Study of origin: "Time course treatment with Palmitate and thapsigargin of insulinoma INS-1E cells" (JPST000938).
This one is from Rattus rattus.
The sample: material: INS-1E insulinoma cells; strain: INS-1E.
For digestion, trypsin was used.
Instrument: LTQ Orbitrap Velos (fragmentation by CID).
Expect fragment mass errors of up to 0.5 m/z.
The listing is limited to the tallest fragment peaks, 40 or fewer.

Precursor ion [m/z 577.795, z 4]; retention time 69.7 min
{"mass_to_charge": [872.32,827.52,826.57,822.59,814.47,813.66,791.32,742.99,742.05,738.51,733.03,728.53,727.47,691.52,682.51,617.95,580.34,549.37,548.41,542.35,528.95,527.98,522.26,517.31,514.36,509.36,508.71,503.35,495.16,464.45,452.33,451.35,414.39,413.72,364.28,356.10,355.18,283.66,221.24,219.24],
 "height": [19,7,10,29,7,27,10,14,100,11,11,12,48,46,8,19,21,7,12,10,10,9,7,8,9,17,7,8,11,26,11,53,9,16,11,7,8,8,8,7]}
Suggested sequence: [iTRAQ8plex]-GFAFVTFDDHDSVDK[iTRAQ8plex]
Assignment confidence: 99%
Peaks accounted for: 451.35 -> y1 | 283.66 -> y2(2+) | 617.95 -> y8(2+) | 691.52 -> y9(2+) | 742.05 -> y10(2+) | 495.16 -> y10(3+) | 791.32 -> y11(2+) | 527.98 -> y11(3+) | 509.36 -> b2 | 580.34 -> b3 | 727.47 -> b4 | 364.28 -> b4(2+) | 826.57 -> b5 | 464.45 -> b6(2+) | 822.59 -> b12(2+) | 872.32 -> b13(2+) | 548.41 -> y2-H2O | 682.51 -> y9-H2O(2+) | 733.03 -> y10-H2O(2+) | 528.95 -> b7-H2O(2+) | 813.66 -> b12-H2O(2+) | 452.33 -> y1 iso1 | 728.53 -> b4 iso1